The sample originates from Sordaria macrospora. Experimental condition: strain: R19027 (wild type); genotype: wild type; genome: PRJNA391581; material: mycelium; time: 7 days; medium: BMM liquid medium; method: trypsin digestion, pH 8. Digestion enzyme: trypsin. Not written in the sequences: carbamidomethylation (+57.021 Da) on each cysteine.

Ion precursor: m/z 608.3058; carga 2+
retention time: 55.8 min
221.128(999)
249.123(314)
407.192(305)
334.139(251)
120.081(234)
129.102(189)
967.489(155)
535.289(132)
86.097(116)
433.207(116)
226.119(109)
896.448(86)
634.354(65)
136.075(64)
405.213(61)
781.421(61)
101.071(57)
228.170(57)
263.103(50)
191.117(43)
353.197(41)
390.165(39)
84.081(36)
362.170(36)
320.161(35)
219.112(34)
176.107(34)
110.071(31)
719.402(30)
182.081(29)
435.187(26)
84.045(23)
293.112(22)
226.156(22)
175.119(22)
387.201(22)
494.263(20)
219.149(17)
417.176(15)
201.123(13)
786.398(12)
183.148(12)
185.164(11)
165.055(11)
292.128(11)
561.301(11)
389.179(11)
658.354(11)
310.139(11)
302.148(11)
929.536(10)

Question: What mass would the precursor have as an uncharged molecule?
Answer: The m/z less the proton mass (1.00728), all multiplied by 2, is 1214.597 Da.

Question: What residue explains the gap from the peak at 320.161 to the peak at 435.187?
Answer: The difference is 115.026, which corresponds to aspartate (D), residue mass 115.027.

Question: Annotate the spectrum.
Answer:
- 84.045: imm Q-NH3
- 84.081: imm K-NH3
- 101.071: imm Q
- 120.081: imm F
- 136.075: imm Y
- 182.081: y1
- 191.117: int(FA-CO)
- 219.112: int(FA)
- 221.128: a2
- 226.119: int(PQ)
- 226.156: int(KP)
- 228.170: int(VK)
- 249.123: b2
- 263.103: int(DF)
- 292.128: y2-H2O
- 293.112: y2-NH3
- 302.148: b3-H2O
- 310.139: y2
- 320.161: b3
- 334.139: int(FAD)
- 362.170: int(DFV)
- 389.179: y3-H2O
- 390.165: y3-NH3
- 405.213: b7(2+)
- 407.192: y3
- 417.176: b4-H2O
- 433.207: int(ADFV)
- 435.187: b4
- 535.289: y4
- 634.354: y5
- 781.421: y6
- 896.448: y7
- 967.489: y8

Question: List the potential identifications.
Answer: TFADFVKPQY
ID confidence: almost certain, 99%

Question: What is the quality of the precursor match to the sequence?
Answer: The error is -0.1 ppm relative to the theoretical m/z of 608.3059.